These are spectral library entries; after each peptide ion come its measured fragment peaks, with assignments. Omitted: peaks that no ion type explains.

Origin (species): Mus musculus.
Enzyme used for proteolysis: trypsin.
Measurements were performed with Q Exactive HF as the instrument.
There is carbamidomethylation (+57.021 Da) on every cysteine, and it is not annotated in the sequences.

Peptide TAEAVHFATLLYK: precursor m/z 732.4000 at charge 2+
102.055 22 imm E
110.072 61 imm H
120.081 49 imm F
129.102 88 y1-H2O
130.086 60 y1-NH3
136.076 91 imm Y
145.097 71 a2
147.113 91 y1
155.081 9 b2-H2O
173.092 94 b2
201.087 26 int. AE
237.134 11 int. VH
272.124 11 int. AEA
284.124 7 b3-H2O
285.134 9 int. HF
292.165 12 y2-H2O
302.135 75 b3
308.170 8 int. AVH
310.176 100 y2
355.161 12 b4-H2O
373.172 72 b4
423.260 20 y3
472.238 11 b5
496.781 34 y8++
581.303 9 a6
609.298 28 b6
708.426 29 y6
738.354 7 b7-H2O
756.360 31 b7
827.402 18 b8
855.499 61 y7
910.439 33 b9-H2O
928.451 39 b9
992.548 70 y8
1023.529 43 b10-H2O
1041.534 29 b10
1091.611 22 y9
1154.606 29 b11
1162.664 9 y10
Estimated probability: 99%